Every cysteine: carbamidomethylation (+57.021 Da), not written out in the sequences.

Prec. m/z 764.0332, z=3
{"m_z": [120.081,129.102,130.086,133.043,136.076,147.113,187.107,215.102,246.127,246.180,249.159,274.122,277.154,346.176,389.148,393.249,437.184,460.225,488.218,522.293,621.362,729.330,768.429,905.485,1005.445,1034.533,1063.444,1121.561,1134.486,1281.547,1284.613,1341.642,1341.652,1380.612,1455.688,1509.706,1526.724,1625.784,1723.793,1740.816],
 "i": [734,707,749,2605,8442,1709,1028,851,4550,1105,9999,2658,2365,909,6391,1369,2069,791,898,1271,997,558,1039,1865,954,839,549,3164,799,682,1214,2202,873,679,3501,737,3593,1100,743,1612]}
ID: YICLDVANGYSEHFVEFVK [99%]
PTMs: only the fixed ones; Error: +0.1 ppm; Share of listed intensity explained: 90%; Backbone bonds with an ion: 17 of 18; Neutral mass: 2289.078 Da
What each peak is:
y1 147.113
y2 246.180
y3 393.249
y4 522.293
y5 621.362
y6 768.429
y7 905.485
y8 1034.533
y9 1121.561
y10 1284.613
y11 1341.652
y12 1455.688
y13 1526.724
y14 1625.784
y15 1740.816
b2 277.154
b3 437.184
y1-H2O 129.102
y1-NH3 130.086
y13-NH3 1509.706
y15-NH3 1723.793
a2 249.159
internal DV-CO 187.107
internal DV 215.102
internal IC-CO 246.127
internal IC 274.122
internal CLD 389.148
internal CLDV 488.218
immonium F 120.081
immonium C(cam) 133.043
immonium Y 136.076

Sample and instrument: The digestion used trypsin. The mass spectrometer was Orbitrap Fusion Lumos.